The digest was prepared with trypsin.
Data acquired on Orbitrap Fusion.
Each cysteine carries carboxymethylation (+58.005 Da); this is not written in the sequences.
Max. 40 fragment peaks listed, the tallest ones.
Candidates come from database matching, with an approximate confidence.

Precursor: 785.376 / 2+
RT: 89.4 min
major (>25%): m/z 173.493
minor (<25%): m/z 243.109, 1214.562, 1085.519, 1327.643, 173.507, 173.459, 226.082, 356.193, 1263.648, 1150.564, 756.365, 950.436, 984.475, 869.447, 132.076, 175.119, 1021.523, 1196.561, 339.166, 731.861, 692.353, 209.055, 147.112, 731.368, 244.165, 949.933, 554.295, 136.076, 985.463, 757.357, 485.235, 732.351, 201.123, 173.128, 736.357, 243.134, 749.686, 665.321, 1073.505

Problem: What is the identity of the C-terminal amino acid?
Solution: Lysine, written K.

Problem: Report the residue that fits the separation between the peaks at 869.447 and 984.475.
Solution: Difference 115.028, in line with aspartate (D) (residue mass 115.027).

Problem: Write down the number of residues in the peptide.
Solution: A total of 13 residues.

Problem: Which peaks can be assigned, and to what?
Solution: y1 +K (147.11), y4 +M[+15.9949]FL (554.30), y6 +SD (756.37), y7 +I (869.45), y8 +D (984.48), y9 +T (1085.52), y10 +E (1214.56), y11 +L (1327.64), b2 +NQ (243.11), b3 +L (356.19), b4 +E (485.24), y9-CH4SO (1021.52), y10-CH4SO (1150.56), y10-H2O (1196.56), y11-CH4SO (1263.65), b2-NH3 (226.08), b3-NH3 (339.17)

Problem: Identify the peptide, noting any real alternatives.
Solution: NQLETDISDM[+15.9949]FLK - firm

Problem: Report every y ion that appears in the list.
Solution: y1, y4, y6, y7, y8, y9, y10 and y11.